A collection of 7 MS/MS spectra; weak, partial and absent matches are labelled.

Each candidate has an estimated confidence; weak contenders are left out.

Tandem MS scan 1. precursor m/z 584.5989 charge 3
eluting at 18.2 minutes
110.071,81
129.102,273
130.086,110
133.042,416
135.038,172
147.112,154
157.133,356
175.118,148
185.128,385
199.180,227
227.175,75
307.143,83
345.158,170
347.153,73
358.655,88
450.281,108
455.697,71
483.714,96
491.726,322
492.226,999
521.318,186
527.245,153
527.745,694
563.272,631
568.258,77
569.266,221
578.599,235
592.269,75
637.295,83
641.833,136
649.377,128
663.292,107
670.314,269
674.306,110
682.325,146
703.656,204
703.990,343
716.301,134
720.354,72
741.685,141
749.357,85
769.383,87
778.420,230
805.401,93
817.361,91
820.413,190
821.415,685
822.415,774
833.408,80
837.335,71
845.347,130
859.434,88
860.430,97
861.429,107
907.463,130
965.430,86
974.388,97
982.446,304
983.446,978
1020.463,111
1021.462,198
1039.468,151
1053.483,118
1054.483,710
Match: no reliable match

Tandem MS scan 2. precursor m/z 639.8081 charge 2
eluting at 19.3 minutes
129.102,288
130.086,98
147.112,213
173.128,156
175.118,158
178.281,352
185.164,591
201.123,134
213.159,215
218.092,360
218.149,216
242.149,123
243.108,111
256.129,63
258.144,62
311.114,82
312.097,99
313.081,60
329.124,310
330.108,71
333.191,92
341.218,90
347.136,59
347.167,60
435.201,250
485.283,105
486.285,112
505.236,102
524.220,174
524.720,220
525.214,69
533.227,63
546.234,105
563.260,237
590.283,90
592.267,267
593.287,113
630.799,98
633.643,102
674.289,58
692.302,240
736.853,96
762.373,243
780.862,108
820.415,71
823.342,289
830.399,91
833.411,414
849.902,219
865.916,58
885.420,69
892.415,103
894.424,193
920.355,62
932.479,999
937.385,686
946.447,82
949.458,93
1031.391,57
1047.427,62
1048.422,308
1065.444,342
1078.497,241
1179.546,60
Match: unassigned

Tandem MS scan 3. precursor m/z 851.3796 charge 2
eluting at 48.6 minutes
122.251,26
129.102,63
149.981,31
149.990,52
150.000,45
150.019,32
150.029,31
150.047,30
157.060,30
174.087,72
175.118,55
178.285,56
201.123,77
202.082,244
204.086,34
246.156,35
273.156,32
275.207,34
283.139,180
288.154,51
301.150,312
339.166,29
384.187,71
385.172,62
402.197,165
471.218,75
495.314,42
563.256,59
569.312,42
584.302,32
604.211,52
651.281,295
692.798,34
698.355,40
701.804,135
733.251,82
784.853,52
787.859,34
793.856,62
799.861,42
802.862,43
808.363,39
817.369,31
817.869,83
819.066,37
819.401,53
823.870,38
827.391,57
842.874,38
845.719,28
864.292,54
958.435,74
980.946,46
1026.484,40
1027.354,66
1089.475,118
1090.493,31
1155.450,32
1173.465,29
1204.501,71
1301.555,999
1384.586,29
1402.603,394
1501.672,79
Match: no confident match

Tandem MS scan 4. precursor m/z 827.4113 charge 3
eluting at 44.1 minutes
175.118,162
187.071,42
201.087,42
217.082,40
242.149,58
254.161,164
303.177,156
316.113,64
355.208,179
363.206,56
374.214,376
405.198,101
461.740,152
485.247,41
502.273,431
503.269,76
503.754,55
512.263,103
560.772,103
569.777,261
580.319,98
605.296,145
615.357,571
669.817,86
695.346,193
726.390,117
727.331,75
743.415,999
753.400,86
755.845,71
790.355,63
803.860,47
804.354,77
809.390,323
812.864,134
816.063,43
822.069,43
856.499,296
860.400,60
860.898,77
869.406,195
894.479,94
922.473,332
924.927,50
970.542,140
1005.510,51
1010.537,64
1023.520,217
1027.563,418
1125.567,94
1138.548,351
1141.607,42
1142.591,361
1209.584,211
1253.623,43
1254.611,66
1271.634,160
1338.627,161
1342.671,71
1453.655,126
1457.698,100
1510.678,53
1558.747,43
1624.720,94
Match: RPTPQDNLTDAENGNIQLQAQR as its M+1 isotope
Conf.: 0.90
Modified residues: none
Order not fixed by the main ion series: R1-P2, P4-Q5
Fragment matches: y(6) 743.415, y(5) 615.357, y(4) 502.273, y(9) 1027.563, y(3) 374.214, b(10) 1138.548, b(8) 922.473, b(7) 809.390, y(7) 856.499, b(10)^2 569.777, b(9) 1023.520, b(11) 1209.584, b(6) 695.346, b(3) 355.208, b(2) 254.161, y(1) 175.118, b(12) 1338.627, y(2) 303.177, b(8)^2 461.740, b(11)^2 605.296, y(8) 970.542, y(6)-NH3 726.390, b(10)-H2O^2 560.772, b(9)^2 512.263, b(7)^2 405.198, b(5) 580.319, a(8) 894.479, b(12)^2 669.817, b(16)-NH3^2+i 860.898, DAE internal 316.113, y(9)-NH3 1010.537, b(16)-NH3^2 860.400, IQ internal 242.149, b(9)-NH3^2 503.754, b(9)-H2O 1005.510, b(15)-NH3^2 803.860, y(11)-NH3 1253.623, DA internal 187.071, AE internal 201.087, y(10) 1141.607, y(4)-NH3 485.247, TD internal 217.082

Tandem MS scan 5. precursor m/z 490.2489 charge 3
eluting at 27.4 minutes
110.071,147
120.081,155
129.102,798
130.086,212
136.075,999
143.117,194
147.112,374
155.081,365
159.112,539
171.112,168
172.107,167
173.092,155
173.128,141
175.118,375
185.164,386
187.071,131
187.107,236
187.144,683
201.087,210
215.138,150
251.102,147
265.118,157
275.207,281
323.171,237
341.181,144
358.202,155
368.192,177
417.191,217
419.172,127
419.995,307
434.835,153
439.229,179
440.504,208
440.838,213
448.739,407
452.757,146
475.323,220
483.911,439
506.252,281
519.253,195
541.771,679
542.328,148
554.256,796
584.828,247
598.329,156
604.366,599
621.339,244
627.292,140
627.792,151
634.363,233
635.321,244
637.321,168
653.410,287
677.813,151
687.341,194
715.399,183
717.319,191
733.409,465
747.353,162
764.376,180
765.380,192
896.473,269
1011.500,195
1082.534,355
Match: QASVADYEETVKK as its M+1 isotope
Conf.: 0.90
Modified residues: none
Order not fixed by the main ion series: Q1-V4, T10-V11
Fragment matches: imm Y 136.075, y(1)-H2O 129.102, b(6)-H2O 554.256, y(9)^2 541.771, y(5) 604.366, SV-CO internal 159.112, y(6) 733.409, precursor-H2O^3 483.911, y(7)^2 448.739, y(1) 147.112, y(9) 1082.534, y(2) 275.207, y(8)^2 506.252, y(7) 896.473, SV internal 187.107, y(4) 475.323, y(1)-NH3 130.086, y(8) 1011.500, VA-CO internal 143.117, b(7)-H2O 717.319, y(6)-H2O 715.399, b(5)-H2O 439.229, b(4)-H2O 368.192, VA internal 171.112, a(2) 172.107, y(6)-H2O^2 358.202, AD internal 187.071

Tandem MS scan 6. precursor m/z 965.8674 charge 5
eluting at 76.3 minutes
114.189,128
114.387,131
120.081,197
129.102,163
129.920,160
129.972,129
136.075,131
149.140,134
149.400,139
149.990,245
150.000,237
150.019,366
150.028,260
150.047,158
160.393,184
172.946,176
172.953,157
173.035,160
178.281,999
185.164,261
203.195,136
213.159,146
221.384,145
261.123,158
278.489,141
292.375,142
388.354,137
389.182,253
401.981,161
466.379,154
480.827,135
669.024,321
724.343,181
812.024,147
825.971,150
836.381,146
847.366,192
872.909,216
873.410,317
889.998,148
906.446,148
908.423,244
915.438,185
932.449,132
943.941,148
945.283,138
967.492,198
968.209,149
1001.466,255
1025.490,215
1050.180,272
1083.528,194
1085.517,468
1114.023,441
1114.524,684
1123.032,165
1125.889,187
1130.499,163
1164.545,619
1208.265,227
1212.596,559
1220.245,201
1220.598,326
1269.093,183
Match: unidentified

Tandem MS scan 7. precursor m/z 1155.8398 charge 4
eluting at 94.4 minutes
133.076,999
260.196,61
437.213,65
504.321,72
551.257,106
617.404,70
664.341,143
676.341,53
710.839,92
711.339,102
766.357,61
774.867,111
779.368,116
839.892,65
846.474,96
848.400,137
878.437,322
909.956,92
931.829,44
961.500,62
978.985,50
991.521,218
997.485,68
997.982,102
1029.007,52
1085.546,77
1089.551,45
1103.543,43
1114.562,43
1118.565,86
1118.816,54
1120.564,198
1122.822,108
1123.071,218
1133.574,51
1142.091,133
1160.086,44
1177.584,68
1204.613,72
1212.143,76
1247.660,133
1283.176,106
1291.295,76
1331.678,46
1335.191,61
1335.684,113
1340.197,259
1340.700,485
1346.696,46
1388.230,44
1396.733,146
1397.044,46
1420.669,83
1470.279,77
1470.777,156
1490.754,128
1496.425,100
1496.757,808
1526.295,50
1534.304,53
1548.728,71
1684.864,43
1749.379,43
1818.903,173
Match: unidentified

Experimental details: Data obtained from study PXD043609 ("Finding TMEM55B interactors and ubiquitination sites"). The sample was obtained from Homo sapiens. Experimental condition: strain: U2OS; material: cells; genotype: overexpression of TMEM55B-GFP; extract: GFP immunoprecipitation, gel bands. The digest was prepared with trypsin. Run on Orbitrap Fusion Lumos, fragmented with HCD.